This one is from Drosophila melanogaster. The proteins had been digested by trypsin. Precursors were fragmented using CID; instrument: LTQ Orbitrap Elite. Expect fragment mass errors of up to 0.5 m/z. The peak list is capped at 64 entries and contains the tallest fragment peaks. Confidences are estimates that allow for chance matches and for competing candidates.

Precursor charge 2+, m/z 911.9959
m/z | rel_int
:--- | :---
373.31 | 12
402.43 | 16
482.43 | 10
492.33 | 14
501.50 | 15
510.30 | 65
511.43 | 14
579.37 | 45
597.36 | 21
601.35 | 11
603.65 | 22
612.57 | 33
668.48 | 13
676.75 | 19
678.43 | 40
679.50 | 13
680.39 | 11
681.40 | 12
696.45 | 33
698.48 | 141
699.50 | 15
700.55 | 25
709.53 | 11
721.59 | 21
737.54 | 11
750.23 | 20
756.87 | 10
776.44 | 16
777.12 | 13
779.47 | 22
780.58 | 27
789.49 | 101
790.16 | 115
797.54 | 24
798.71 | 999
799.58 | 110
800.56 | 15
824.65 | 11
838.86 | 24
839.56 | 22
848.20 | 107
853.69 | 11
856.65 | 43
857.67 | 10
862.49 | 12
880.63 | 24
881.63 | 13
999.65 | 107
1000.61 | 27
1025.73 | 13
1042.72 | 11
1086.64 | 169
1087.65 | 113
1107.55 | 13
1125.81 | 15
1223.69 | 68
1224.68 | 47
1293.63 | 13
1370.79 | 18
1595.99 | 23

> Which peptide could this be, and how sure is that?
KVPGAFHSVTTPAQVQR 99%

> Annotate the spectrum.
  698.48 y6
  999.65 y9 +VTT
  1086.64 y10 +S
  1223.69 y11 +H
  612.57 y11^2+
  721.59 y13^2+ +AF
  1595.99 y15 +PG
  798.71 y15^2+
  848.20 y16^2+ +V
  789.49 y15-H2O^2+
  699.50 y6 isotope
  1000.61 y9 isotope
  1087.65 y10 isotope
  1224.68 y11 isotope

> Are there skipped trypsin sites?
1, on the C-terminal side of K1.

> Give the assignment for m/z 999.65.
m/z 999.65 = y9; the last 9 residues (VTTPAQVQR), charge 1+.

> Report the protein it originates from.
Period circadian protein (per, P07663), residues 1084 to 1100 (shared; other genes: 1).

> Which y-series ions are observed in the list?
y6, y9, y10, y11, y13, y15 and y16.